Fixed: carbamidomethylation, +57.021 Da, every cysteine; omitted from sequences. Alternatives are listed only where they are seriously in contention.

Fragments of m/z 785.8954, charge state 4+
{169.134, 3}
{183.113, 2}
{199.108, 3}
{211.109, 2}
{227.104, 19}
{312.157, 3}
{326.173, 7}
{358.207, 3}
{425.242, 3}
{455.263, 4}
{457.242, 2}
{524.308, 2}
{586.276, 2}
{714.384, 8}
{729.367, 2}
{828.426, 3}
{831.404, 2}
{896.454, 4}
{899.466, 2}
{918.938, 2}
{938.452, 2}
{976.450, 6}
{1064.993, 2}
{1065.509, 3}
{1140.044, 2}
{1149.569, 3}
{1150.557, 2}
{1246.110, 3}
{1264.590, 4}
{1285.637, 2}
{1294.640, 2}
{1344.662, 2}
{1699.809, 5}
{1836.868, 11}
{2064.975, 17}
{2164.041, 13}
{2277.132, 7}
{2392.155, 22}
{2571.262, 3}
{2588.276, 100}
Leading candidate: INPEVPVDLVIDHSVQVDSYANPEALER with a sodium ion in place of a proton (+21.982 Da); the site is not settled
Reliability: highly likely
From protein: Aconitate hydratase A (acnA, P63433); Location: 117-144; Species: Staphylococcus aureus; Precursor neutral mass: 3139.552 Da
Peak assignments:
- 199.108: internal-PE-28
- 211.109: b2-17
- 227.104: internal-PE
- 312.157: internal-PVD
- 326.173: internal-PEV
- 425.242: internal-EVPV
- 524.308: internal-PVDLV
- 714.384: y6
- 828.426: y7
- 896.454: y24^3
- 899.466: y8
- 918.938: y16^2
- 976.450: y17^2
- 1149.569: y10
- 1246.110: y22^2
- 1285.637: y23-18^2
- 1294.640: y23^2
- 1699.809: y15
- 1836.868: y16
- 2064.975: y18
- 2164.041: y19
- 2277.132: y20
- 2392.155: y21
- 2571.262: y23-17
- 2588.276: y23

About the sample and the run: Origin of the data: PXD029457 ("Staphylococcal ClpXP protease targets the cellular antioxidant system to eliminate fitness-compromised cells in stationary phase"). The biological material was derived from Staphylococcus aureus. Proteolytic enzyme: trypsin. Analysis was carried out on Orbitrap Fusion Lumos.